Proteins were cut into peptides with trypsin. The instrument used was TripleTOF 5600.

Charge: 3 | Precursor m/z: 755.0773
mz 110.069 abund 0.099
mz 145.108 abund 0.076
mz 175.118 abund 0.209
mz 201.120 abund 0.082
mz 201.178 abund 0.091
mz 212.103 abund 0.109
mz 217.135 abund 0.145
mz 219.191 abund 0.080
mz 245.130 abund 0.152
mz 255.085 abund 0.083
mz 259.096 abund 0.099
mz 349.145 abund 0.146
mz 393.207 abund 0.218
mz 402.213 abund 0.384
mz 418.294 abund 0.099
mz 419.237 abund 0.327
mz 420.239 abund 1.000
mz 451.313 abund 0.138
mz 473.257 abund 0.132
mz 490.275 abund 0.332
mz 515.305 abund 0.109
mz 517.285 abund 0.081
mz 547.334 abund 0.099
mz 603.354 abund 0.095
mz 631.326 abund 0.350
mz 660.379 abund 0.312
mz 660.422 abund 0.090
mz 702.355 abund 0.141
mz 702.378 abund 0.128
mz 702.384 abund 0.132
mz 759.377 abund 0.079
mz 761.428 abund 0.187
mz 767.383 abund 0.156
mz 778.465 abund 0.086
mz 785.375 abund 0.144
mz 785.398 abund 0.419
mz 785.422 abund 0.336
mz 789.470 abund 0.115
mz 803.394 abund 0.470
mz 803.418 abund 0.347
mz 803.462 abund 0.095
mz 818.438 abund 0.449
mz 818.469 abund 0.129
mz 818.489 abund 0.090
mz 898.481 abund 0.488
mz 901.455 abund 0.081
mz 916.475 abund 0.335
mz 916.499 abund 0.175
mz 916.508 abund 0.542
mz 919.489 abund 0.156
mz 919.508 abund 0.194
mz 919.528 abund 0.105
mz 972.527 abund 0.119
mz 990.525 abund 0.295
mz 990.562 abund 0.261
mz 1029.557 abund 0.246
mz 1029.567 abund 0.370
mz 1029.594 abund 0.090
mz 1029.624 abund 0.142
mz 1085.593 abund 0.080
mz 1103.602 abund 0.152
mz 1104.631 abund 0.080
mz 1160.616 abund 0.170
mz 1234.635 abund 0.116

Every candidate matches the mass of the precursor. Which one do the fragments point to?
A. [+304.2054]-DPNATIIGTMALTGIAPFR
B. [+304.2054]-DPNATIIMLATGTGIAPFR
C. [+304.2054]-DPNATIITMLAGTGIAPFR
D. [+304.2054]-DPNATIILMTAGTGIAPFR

Final answer: B, [+304.2054]-DPNATIIMLATGTGIAPFR. Tally of matched b and y ions: 13 for A, 18 for B, 14 for C and 15 for D.

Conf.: high
Matched peaks: 175.12 = y1, 212.10 = internal-PN, 217.14 = internal-IM-CO, 245.13 = internal-IM, 402.21 = y3-NH3, 419.24 = y3, 420.24 = b1, 473.26 = y4-NH3, 490.28 = y4, 517.29 = b2, 603.35 = y5, 631.33 = b3, 660.38 = y6, 702.38 = b4, 761.43 = y7, 785.40 = b5-H2O, 803.42 = b5, 818.44 = y8, 898.48 = b6-H2O, 916.51 = b6, 919.51 = y9, 972.53 = y10-H2O, 990.53 = y10, 1029.59 = b7, 1085.59 = y11-H2O, 1103.60 = y11, 1160.62 = b8, 1234.64 = y12